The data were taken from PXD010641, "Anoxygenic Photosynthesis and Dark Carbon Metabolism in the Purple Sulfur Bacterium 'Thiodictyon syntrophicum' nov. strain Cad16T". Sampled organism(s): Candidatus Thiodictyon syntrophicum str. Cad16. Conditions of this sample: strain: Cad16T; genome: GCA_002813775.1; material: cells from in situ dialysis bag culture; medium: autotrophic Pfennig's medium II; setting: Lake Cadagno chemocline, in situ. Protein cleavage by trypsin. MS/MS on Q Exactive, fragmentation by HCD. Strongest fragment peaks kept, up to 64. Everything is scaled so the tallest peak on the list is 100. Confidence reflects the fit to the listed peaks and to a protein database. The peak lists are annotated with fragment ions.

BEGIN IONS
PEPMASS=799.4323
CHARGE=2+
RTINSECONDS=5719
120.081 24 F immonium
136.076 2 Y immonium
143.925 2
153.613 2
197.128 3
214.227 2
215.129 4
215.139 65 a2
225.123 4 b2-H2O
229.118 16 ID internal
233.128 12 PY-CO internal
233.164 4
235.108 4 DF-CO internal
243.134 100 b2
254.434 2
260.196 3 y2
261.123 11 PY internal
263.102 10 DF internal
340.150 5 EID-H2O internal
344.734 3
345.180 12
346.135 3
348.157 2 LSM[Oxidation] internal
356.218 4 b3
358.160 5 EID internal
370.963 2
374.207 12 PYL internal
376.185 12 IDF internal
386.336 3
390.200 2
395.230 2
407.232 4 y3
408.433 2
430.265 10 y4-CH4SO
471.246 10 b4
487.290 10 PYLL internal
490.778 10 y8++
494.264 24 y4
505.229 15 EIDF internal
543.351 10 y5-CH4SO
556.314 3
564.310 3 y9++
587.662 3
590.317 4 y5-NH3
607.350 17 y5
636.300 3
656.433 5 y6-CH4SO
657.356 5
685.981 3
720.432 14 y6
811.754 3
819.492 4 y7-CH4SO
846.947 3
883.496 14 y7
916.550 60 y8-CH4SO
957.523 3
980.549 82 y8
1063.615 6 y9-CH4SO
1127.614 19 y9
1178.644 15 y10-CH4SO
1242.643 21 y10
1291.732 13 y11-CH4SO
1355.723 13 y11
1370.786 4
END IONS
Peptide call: LEIDFPYLLSM[Oxidation]IK (firm, 99%)
PTMs: oxidation on M11; Elemental formula: C76H120N14O21S; Mass error: +1.7 ppm; Matched intensity: 90%; Source protein: Phosphoribulokinase (THSYN_17395, A0A2K8UAD2); Protein positions: 246-258; Protein's organism: Candidatus Thiodictyon; Observed mass: 1596.850 Da